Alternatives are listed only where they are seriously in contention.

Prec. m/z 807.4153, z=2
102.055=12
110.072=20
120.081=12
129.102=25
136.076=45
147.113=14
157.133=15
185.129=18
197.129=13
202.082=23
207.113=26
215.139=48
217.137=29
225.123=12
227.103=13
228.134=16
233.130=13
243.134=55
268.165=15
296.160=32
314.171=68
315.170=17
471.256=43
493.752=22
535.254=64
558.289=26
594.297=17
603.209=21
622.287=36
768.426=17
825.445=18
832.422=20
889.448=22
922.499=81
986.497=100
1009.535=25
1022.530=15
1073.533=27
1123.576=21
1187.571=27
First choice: ELALNSPGPLSPSGM[+15.9949]K
Probability correct: 95%
Mods: oxidation on M15 | Precursor error: +1.9 ppm | Matched intensity: 79% | Organism: Homo sapiens | Neutral mass: 1612.816 Da | Termini: one end was not made by the enzyme
Fragment ions: {"102.055": "a1+", "129.102": "y1-H2O+", "147.113": "y1+", "157.133": "int LA-CO", "185.129": "int LA", "202.082": "int NS", "215.139": "a2+", "225.123": "b2-H2O+", "228.134": "int LN", "243.134": "b2+", "268.165": "int GPL", "296.160": "b3-H2O+", "314.171": "b3+", "471.256": "y5-CH4SO+", "493.752": "y10++", "535.254": "y5+", "558.289": "y6-CH4SO+", "622.287": "y6+", "768.426": "y8-CH4SO+", "825.445": "y9-CH4SO+", "832.422": "y8+", "889.448": "y9+", "922.499": "y10-CH4SO+", "986.497": "y10+", "1009.535": "y11-CH4SO+", "1073.533": "y11+", "1123.576": "y12-CH4SO+", "1187.571": "y12+"}

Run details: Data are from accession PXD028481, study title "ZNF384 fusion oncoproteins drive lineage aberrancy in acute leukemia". Sampled organism(s): Homo sapiens. Digestion: trypsin. Peptides were fragmented with HCD and the spectra were recorded on Q Exactive.